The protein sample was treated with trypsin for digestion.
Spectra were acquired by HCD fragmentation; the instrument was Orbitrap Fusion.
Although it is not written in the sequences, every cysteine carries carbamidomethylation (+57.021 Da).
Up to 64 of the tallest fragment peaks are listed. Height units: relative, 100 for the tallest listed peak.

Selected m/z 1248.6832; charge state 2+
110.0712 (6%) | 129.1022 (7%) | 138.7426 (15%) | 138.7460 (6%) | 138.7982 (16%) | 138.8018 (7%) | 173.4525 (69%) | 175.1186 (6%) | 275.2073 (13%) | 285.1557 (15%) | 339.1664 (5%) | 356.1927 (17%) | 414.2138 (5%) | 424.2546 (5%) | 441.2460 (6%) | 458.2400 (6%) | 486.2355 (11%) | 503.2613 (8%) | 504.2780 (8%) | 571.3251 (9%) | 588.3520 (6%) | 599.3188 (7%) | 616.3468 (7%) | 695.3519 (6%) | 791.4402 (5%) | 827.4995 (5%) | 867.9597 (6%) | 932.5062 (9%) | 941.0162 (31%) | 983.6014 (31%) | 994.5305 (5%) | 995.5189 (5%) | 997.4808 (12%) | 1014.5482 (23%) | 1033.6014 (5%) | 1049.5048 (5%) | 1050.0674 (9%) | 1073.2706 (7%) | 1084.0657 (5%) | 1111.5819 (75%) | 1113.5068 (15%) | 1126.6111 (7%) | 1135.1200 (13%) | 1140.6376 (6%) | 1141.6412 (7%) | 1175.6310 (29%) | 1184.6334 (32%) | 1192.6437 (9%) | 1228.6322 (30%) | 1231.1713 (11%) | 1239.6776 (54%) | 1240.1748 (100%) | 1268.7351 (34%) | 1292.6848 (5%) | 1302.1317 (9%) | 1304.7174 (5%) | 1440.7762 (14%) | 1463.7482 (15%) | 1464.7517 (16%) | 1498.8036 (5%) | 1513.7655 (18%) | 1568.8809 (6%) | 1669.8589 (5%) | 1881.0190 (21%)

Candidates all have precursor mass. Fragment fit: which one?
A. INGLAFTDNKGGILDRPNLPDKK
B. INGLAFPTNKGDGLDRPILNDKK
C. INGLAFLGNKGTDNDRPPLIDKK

Option B: INGLAFPTNKGDGLDRPILNDKK. b and y ions matched to peaks: 10 for A, 19 for B and 10 for C.

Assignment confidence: firm
Peak identities: {"y1-H2O": 129.1022, "y2": 275.2073, "b3": 285.1557, "int NGLA": 356.1927, "int PTNK": 441.2460, "y4": 504.2780, "a6": 588.3520, "b6-NH3": 599.3188, "b6": 616.3468, "y7": 827.4995, "y17-NH3 2+": 932.5062, "y17 2+": 941.0162, "y8": 983.6014, "y18 2+": 1014.5482, "y19 2+": 1050.0674, "b21 2+": 1111.5819, "y21-NH3 2+": 1126.6111, "y21 2+": 1135.1200, "b22 2+": 1175.6310, "b12": 1228.6322, "precursor-H2O 2+": 1239.6776, "precursor-NH3 2+": 1240.1748, "y11": 1268.7351, "y13": 1440.7762, "b15": 1513.7655, "y14": 1568.8809, "b16": 1669.8589, "y17": 1881.0190}